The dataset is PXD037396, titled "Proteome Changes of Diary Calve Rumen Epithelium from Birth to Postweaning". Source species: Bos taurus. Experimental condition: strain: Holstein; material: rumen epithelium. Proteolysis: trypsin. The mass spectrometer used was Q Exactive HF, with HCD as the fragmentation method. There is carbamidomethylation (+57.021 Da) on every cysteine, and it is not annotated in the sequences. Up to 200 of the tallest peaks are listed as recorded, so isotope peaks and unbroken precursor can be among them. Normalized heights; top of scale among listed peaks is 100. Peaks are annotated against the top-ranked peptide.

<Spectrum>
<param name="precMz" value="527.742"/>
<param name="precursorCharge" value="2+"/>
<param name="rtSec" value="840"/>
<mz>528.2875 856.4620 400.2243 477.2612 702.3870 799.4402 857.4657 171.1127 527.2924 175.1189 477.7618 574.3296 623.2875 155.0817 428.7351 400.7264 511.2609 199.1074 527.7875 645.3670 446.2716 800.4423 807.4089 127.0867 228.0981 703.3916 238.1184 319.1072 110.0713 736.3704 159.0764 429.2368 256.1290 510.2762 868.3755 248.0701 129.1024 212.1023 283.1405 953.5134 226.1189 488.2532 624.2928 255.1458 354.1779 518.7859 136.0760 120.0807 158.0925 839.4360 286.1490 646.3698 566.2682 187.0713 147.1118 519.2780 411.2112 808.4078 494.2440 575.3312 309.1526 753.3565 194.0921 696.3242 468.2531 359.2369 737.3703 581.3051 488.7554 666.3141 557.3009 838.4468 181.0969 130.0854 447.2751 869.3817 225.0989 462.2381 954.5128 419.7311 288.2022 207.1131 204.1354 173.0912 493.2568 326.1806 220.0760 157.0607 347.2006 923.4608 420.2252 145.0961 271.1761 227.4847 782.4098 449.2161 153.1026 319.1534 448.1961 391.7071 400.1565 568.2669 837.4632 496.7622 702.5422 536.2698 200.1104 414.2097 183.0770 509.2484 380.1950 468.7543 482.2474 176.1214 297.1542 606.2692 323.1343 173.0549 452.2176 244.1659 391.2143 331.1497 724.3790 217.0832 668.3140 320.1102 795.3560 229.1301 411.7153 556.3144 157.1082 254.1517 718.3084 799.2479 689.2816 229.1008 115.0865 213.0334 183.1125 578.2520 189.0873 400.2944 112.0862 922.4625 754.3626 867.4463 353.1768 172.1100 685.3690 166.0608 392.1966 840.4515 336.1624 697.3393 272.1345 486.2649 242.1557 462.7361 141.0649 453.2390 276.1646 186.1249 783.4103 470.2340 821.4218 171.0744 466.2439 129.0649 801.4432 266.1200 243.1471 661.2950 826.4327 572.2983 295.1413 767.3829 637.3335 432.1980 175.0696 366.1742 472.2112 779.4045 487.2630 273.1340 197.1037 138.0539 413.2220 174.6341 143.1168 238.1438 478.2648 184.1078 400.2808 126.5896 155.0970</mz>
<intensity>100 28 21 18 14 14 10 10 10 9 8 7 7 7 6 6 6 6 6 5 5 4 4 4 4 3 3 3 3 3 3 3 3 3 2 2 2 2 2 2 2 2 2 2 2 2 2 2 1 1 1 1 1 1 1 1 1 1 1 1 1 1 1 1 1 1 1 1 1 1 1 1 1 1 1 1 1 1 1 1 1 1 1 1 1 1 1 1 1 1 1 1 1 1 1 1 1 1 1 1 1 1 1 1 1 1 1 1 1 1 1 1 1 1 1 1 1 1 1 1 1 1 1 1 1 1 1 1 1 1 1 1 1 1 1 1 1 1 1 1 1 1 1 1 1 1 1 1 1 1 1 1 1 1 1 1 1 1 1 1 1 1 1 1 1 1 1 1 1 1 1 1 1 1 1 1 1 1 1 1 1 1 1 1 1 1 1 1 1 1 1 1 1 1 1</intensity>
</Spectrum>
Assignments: 175.1189 is y1, 509.2484 is y5, 566.2682 is y6, 623.2875 is y7, 736.3704 is y8, 807.4089 is y9, 248.0701 is b2, 319.1072 is b3, 157.1082 is y1-H2O, 158.0925 is y1-NH3, 272.1345 is y3-NH3, 606.2692 is y7-NH3, 220.0760 is a2, 112.0862 is immonium R-NH3, 136.0760 is immonium Y, 176.1214 is y1 isotope, 320.1102 is b3 isotope, 624.2928 is y7 isotope, 737.3703 is y8 isotope, 808.4078 is y9 isotope
First choice: SCAIGGGYGGR (90%)
Molecular formula: C42H67N15O15S
Theoretical neutral mass: 1053.4662 Da
Precursor neutral mass: 1053.469 Da
Peptide ends: one end was not made by the enzyme